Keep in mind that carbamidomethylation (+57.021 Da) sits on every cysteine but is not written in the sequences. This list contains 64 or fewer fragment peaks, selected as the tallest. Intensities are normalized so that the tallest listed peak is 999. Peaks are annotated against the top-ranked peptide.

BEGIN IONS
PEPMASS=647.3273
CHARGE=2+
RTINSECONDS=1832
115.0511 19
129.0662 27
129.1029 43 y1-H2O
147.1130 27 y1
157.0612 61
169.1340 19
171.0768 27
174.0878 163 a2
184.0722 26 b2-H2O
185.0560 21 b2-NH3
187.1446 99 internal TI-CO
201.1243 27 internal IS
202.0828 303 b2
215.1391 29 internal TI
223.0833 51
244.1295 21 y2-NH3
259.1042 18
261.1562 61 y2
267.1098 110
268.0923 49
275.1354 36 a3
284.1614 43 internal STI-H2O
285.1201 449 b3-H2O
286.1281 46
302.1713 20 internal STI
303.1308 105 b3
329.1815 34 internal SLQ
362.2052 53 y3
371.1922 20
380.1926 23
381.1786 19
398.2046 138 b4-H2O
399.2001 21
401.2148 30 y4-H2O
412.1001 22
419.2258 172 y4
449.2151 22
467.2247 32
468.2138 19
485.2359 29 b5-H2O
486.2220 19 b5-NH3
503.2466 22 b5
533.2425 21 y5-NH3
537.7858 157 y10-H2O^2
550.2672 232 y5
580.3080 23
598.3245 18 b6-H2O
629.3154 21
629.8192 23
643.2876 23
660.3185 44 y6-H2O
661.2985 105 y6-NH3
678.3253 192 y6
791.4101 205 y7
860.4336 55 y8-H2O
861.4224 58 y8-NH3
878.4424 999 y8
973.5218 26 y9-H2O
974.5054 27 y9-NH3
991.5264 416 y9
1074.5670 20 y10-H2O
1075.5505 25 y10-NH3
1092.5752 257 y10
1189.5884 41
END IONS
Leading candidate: NSTISLQMGTNK (confidence 99%)
Modified residues: none
Chemical formula: C52H92N16O20S
Theoretical neutral mass: 1292.6395 Da
Mass error: +0.5 ppm
Protein: Calponin-3 (CNN3, Q15417)
Protein's organism: Homo sapiens

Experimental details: The biological source of the sample is Homo sapiens. Fragment ions were generated by HCD.